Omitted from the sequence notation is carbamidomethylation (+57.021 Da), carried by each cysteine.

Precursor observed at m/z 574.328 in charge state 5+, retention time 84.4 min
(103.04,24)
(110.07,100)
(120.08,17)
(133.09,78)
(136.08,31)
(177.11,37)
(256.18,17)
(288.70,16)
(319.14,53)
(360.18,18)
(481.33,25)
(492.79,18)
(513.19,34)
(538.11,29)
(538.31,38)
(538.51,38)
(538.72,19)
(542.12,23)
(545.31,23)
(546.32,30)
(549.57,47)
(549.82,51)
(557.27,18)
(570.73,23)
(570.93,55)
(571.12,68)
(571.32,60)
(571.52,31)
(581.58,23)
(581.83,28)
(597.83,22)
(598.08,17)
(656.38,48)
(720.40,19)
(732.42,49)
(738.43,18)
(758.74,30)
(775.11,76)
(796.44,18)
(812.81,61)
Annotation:
319.14	y2 +HY
545.31	y4 +LL
720.40	y17^3
758.74	y18^3 +D
796.44	y19^3 +L
256.18	b2 +RV
481.33	b4 +PK
656.38	b16^3
732.42	b18^3 +LD
775.11	b19^3 +Q
812.81	b20^3 +L
120.08	b2-17^2
288.70	b5-18^2
570.73	p-18^5
570.93	p-17^5
110.07	imm H
136.08	imm Y
571.12	p-17^5 13C
571.32	p-17^5 13C2
571.52	p-17^5 13C3
Proposed sequence: RVPKLDLKRQYDRVAQLDQLLHY (90%)
Chemical formula: C129H211N39O35
Calculated mass: 2866.5930 Da
Matched intensity: 57%
Bond coverage: 9 of 22
Protein's organism: Homo sapiens
Precursor neutral mass: 2866.604 Da

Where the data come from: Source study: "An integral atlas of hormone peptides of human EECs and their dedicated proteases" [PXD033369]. Origin (species): Homo sapiens. Sample conditions: genotype: wild type. No protease was used to prepare these peptides. The spectra were recorded on Orbitrap Exploris 480.